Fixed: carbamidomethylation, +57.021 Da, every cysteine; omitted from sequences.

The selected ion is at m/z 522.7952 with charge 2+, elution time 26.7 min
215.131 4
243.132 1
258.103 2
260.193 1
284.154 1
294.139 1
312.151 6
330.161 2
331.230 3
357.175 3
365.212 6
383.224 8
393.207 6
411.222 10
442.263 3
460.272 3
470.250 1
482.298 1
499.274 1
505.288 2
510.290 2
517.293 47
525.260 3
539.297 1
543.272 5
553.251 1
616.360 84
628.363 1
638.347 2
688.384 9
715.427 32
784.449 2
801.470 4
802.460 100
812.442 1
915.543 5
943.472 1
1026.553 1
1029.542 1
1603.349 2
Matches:
#1 ELSVVGEALK [firm, 99%]
Modified residues: none
Precursor error: -10.0 ppm
Explained intensity: 82%
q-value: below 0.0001
Organism: Periconia digitata
What each peak is:
215.131 4 unknown
243.132 1 b2
258.103 2 unknown
260.193 1 y2
284.154 1 unknown
294.139 1 unknown
312.151 6 b3-H2O
330.161 2 b3
331.230 3 y3
357.175 3 int VGEA
365.212 6 unknown
383.224 8 unknown
393.207 6 unknown
411.222 10 b4-H2O
442.263 3 y4-H2O
460.272 3 y4
470.250 1 unknown
482.298 1 unknown
499.274 1 unknown
505.288 2 unknown
510.290 2 b5-H2O
517.293 47 y5
525.260 3 unknown
539.297 1 unknown
543.272 5 unknown
553.251 1 unknown
616.360 84 y6
628.363 1 unknown
638.347 2 unknown
688.384 9 unknown
715.427 32 y7
784.449 2 y8-H2O
801.470 4 unknown
802.460 100 y8
812.442 1 unknown
915.543 5 y9
943.472 1 unknown
1026.553 1 unknown
1029.542 1 unknown
1603.349 2 unknown

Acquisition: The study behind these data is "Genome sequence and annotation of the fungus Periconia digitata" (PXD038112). The sample comes from Periconia digitata. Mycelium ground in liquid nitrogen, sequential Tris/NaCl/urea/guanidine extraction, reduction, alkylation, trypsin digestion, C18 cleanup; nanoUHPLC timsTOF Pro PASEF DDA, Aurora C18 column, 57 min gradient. Recorded for this sample: strain: Y3 (CNCM I-4278); material: mycelium. Enzymatic digestion was performed using trypsin. What were the spectra measured on? timsTOF Pro.